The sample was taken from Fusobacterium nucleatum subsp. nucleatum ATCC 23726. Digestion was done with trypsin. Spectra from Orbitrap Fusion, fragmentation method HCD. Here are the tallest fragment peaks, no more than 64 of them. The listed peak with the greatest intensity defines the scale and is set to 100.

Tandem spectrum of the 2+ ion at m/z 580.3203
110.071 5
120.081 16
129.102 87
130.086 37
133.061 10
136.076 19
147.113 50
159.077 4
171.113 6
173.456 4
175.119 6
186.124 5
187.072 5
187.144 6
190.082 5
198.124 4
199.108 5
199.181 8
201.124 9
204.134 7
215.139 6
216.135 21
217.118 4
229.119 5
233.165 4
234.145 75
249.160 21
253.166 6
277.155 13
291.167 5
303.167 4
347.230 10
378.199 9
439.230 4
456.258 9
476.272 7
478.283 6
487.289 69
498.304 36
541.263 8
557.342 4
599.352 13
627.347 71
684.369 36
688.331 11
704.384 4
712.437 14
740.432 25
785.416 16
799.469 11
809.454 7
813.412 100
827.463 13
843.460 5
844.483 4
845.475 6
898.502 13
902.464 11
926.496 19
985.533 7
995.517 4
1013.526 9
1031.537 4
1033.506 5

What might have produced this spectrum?
ADIRIDEISK
Confidence: confident

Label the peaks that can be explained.
147.11 y1 | 234.15 y2 | 347.23 y3 | 476.27 y4 | 704.38 y6 | 487.29 y8^2+ | 187.07 b2 | 456.26 b4 | 684.37 b6 | 813.41 b7 | 926.50 b8 | 1013.53 b9 | 129.10 y1-18 | 130.09 y1-17 | 216.14 y2-18 | 217.12 y2-17 | 843.46 y7-17 | 478.28 y8-18^2+ | 439.23 b4-17 | 995.52 b9-18 | 159.08 a2 | 785.42 a7 | 898.50 a8 | 985.53 a9 | 201.12 int IS | 229.12 int DI | 498.30 int DIRI
Probable co-eluting peptide: KMTIFYSSGK/2 at m/z 581.30, with 204.13 y2 | 291.17 y3 | 378.20 y4 | 541.26 y5 | 688.33 y6 | 902.46 y8 | 1033.51 y9